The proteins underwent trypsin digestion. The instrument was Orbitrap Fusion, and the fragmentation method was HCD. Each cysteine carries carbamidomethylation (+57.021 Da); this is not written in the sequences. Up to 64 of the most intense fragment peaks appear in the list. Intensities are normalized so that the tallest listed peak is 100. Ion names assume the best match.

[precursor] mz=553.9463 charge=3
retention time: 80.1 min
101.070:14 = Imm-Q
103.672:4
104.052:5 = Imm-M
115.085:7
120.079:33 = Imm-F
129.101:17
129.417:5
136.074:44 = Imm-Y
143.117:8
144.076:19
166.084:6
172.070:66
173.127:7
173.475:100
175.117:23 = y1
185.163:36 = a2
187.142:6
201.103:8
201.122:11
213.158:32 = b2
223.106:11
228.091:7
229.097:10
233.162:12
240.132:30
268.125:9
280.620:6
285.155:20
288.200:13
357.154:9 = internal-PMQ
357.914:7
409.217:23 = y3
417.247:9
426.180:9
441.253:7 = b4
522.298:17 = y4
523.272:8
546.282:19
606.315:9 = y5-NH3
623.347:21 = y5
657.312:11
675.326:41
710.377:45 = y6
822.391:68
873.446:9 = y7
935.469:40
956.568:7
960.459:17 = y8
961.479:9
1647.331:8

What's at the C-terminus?
Arginine, symbol R.

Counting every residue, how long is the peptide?
14 residues long.

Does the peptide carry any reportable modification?
None.

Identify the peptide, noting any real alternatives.
IVMPMQSYSTISFR
Certainty: firm

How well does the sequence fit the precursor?
The m/z should be 553.9460 in theory, so the error is +0.6 ppm.

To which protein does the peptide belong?
Desmin (H4Q32_011882, A0ABQ8MKH9), residues 417 to 430 (not unique: other genes encoding it, 1).

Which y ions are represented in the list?
y1, y3, y4, y5, y6, y7 and y8.